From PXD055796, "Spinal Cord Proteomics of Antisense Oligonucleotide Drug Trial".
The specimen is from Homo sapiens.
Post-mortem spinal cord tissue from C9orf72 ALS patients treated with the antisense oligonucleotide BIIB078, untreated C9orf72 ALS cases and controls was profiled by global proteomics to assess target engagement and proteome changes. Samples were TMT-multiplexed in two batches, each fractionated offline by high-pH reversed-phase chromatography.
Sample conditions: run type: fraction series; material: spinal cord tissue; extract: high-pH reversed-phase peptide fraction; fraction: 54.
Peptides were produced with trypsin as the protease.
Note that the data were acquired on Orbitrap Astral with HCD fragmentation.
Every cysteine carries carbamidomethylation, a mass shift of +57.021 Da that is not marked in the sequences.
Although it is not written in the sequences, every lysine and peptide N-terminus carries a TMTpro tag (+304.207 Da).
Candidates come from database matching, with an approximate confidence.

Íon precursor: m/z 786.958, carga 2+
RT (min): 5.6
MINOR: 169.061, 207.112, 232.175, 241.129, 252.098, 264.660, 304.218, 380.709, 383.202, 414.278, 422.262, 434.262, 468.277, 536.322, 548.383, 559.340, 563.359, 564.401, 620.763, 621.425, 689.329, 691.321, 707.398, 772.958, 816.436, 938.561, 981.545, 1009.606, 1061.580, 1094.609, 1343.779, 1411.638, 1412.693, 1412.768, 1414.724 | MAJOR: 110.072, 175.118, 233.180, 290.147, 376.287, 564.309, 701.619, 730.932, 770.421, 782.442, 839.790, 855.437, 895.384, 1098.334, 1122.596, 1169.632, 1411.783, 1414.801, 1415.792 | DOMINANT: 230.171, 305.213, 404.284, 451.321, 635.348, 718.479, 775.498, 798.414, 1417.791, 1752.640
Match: VCAYGPGLK (high)
Modifications: only the fixed ones; Chemical formula: C59[13C]14H119N13[15N]4O18S; Theoretical neutral mass: 1571.8991 Da; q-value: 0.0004
Assignments:
798.41  b_4
718.48  y_4
775.50  y_5
635.35  b_3
305.21  tag ion
404.28  b_1
451.32  y_1
770.42  a_4
564.31  b_2
376.29  a_1
855.44  b_5
1169.63  y_8
1122.60  b_8
1009.61  y_7
621.43  y_3
564.40  y_2
536.32  a_2
938.56  y_6